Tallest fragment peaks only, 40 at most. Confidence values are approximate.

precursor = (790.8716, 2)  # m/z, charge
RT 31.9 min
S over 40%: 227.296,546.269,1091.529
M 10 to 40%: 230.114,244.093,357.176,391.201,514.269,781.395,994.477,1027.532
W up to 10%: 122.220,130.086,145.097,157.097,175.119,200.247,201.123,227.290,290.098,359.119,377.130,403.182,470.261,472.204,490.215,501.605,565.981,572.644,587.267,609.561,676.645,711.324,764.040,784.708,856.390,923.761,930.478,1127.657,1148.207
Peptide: ISSDSPPSVQFM[Oxidation]NR, fairly confident, 90%
PTMs: oxidation on M12 | Mass error: -0.9 ppm | Explained intensity: 42% | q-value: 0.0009 | Organism: Homo sapiens
Fragment ions:
175.119 y1
201.123 b2
290.098 int SSD
377.130 int SSDS
403.182 b4
472.204 b5-H2O
490.215 b5
514.269 y9-CH4SO(2+)
546.269 y9(2+)
587.267 b6
711.324 y5
930.478 y8-CH4SO
994.477 y8
1027.532 y9-CH4SO
1091.529 y9

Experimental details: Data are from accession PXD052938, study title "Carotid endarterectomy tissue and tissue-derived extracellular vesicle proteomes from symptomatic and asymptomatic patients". Taxonomy: Homo sapiens. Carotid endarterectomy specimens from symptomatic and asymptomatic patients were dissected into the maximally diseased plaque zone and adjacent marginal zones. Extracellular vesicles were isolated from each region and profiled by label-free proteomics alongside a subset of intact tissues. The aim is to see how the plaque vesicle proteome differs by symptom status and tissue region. The digest was prepared with trypsin. Spectra were acquired by HCD fragmentation; the instrument was Orbitrap Exploris 480.